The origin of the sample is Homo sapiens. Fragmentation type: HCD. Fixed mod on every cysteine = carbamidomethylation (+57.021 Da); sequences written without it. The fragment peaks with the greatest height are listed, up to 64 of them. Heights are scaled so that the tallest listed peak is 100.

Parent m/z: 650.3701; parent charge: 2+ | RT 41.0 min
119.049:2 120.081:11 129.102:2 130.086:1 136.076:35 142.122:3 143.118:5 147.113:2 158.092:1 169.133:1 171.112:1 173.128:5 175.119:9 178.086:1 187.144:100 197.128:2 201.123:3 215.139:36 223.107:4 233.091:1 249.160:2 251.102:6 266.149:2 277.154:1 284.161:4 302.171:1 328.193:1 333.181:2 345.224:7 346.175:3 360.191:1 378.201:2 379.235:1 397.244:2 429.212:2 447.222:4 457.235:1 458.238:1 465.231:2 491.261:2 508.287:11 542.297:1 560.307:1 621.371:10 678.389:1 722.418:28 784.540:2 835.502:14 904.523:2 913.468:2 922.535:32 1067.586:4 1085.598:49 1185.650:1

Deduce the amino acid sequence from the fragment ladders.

The neutral mass of the precursor (m/z 650.3701, 2+) is 1298.726 Da.

The y series goes from the C-terminus, and its starting value is water plus a proton (19.018):
y1 175.119: +156.101 = R
y3 345.224: +170.105 = possibly A + V, or G + L/I (order not shown)
y4 508.287: +163.063 = Y
y5 621.371: +113.084 = L/I
y6 722.418: +101.047 = T
y7 835.502: +113.084 = L/I
y8 922.535: +87.033 = S
y9 1085.598: +163.063 = Y
From the final y ion to the whole peptide (MH+): 214.13 = possibly L/I + T (order not shown)

b series from the N-terminal end, starting value H+ (1.007):
b2 215.139: +214.132 = possibly L/I + T (order not shown)
b3 378.201: +163.062 = Y
b4 465.231: +87.030 = S

The steps fix <214.132>YSLTLY<170.105>R, where a mass stands for residues that they leave open. L is written for L/I.

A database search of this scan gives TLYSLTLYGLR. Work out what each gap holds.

The gap of 214.132 is TL, calculated 214.132.
The gap of 170.105 is GL, calculated 170.106.
Whole peptide: calculated 1298.723 Da, measured 1298.726.

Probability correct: 99%
Fragment assignments: 175.119 = y1 | 345.224 = y3 | 508.287 = y4 | 621.371 = y5 | 722.418 = y6 | 835.502 = y7 | 922.535 = y8 | 1085.598 = y9 | 215.139 = b2 | 378.201 = b3 | 465.231 = b4 | 158.092 = y1-17 | 491.261 = y4-17 | 904.523 = y8-18 | 1067.586 = y9-18 | 197.128 = b2-18 | 360.191 = b3-18 | 447.222 = b4-18 | 560.307 = b5-18 | 187.144 = a2 | 143.118 = internal GL-28 | 171.112 = internal GL | 173.128 = internal SL-28 | 201.123 = internal SL | 223.107 = internal YS-28 | 233.091 = internal YS-18 | 249.160 = internal LY-28 | 251.102 = internal YS | 277.154 = internal LY | 284.161 = internal SLT-18 | 302.171 = internal SLT | 136.076 = Y immonium